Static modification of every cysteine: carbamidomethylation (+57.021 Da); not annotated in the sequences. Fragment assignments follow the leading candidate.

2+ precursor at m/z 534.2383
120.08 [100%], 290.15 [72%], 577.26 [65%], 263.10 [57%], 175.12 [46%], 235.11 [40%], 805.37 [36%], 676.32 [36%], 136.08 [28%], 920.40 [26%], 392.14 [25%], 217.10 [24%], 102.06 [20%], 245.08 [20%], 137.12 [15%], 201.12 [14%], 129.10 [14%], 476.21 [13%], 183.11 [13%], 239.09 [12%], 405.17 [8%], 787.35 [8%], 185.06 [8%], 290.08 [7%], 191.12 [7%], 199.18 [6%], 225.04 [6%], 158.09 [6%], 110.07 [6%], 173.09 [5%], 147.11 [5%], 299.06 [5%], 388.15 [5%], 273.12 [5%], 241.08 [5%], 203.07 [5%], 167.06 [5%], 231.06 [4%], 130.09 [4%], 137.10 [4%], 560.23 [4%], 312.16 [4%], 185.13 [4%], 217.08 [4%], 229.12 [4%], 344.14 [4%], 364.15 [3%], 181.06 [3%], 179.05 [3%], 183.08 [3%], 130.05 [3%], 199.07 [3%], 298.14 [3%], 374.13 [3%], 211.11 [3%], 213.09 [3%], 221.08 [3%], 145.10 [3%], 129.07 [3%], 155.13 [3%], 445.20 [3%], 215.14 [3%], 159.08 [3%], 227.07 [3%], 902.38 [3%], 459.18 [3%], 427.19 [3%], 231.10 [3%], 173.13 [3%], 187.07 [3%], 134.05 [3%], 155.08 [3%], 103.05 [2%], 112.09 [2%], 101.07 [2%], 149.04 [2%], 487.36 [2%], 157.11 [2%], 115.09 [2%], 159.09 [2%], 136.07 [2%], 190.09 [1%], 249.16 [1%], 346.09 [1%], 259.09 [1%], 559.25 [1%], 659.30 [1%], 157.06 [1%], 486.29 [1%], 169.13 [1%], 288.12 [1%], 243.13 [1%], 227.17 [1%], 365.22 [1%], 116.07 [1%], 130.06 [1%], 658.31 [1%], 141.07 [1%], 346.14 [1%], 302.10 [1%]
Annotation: 175.12 -> y1 +R | 290.15 -> y2 +D | 405.17 -> y3 +D | 476.21 -> y4 +A | 577.26 -> y5 +T | 676.32 -> y6 +V | 805.37 -> y7 +E | 920.40 -> y8 +D | 263.10 -> b2 +FD | 392.14 -> b3 +E | 157.11 -> y1-H2O | 158.09 -> y1-NH3 | 273.12 -> y2-NH3 | 388.15 -> y3-NH3 | 459.18 -> y4-NH3 | 559.25 -> y5-H2O | 560.23 -> y5-NH3 | 658.31 -> y6-H2O | 659.30 -> y6-NH3 | 787.35 -> y7-H2O | 902.38 -> y8-H2O | 374.13 -> b3-H2O | 235.11 -> a2 | 364.15 -> a3 | 145.10 -> internal TA-CO | 155.08 -> internal TA-H2O | 159.08 -> internal AD-CO | 173.09 -> internal TA | 173.13 -> internal VT-CO | 183.11 -> internal VT-H2O | 187.07 -> internal AD | 201.12 -> internal VT | 203.07 -> internal DD-CO | 211.11 -> internal EV-H2O | 217.08 -> internal DE-CO | 227.07 -> internal DE-H2O | 229.12 -> internal EV | 231.06 -> internal DD | 245.08 -> internal DE | 288.12 -> internal TAD | 302.10 -> internal ADD | 344.14 -> internal DEV | 102.06 -> Imm-E | 112.09 -> Imm-R-NH3 | 120.08 -> Imm-F
Matches: {"FDEVTADDR": "firm, 99%"}
Source protein: Fatty acid-binding protein, adipocyte (FABP4, P15090) | Residues: 71-79 | Precursor neutral mass: 1066.462 Da | Order taken from the database: none

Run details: The sample originates from Homo sapiens. Sample conditions: material: breast tumour tissue (FFPE) spiked with super-SILAC mix. Dissociation method: HCD.